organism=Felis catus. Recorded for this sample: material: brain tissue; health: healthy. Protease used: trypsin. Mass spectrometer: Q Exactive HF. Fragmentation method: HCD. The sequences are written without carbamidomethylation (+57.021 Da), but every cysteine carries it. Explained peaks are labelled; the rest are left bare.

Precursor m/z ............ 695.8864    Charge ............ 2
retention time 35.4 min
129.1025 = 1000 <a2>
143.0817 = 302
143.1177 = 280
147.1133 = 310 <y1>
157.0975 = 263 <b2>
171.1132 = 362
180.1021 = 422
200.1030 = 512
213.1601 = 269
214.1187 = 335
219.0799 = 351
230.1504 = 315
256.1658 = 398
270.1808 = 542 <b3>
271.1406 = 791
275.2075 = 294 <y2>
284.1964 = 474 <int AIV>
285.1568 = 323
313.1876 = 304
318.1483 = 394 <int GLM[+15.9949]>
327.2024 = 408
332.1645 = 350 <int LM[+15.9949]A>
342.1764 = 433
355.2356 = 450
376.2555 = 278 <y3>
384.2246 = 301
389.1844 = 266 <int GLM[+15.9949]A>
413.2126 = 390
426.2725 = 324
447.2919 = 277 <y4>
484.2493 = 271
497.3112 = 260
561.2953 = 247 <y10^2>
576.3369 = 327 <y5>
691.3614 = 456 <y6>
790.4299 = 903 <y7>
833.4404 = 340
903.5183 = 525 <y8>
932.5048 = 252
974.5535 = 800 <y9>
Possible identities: {"VGLM[+15.9949]AIVDEATKK": "99%"}
Precursor mass error: +3.2 ppm; Intensity explained: 48%; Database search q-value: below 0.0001; Taxon: Felis catus; Neutral mass: 1389.758 Da; Order taken from the database: V1-G2